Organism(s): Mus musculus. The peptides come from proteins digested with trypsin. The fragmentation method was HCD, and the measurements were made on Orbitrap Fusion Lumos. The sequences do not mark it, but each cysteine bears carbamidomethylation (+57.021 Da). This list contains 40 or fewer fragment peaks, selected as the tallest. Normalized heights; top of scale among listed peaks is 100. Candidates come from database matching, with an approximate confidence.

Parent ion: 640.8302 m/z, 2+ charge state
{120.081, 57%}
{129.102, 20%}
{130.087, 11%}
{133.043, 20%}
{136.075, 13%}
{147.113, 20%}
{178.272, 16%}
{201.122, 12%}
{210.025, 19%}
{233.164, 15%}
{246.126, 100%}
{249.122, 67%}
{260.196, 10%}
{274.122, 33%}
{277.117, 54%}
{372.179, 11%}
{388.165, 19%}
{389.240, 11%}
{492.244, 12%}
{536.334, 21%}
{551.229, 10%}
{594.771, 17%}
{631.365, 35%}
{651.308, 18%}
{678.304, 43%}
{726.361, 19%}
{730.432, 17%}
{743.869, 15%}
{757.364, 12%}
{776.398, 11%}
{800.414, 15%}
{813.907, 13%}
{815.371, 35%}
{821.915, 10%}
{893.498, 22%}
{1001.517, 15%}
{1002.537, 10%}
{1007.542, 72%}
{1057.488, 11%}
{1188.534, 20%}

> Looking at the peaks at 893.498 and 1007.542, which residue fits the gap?
Subtraction gives 114.044, which matches the residue mass of asparagine (N) (114.043).

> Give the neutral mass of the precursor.
1279.646 Da. Working: subtract the proton mass 1.00728 from the m/z, then multiply by 2.

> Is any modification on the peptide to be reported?
The answer is no.

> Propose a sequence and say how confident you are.
CLNYVLEELK
Conf.: 0.99
Lower-ranked matches: none in contention

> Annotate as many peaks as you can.
a2 (246.126), y8 (1007.542), y5 (631.365), b2 (274.122), y7 (893.498), y1-H2O (129.102), y1 (147.113), a1 (133.043), b3 (388.165), y6 (730.432), immonium Y (136.075), y1-NH3 (130.087), int LEE (372.179), y3 (389.240), y2 (260.196), b4 (551.229)

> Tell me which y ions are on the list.
y1, y2, y3, y5, y6, y7 and y8.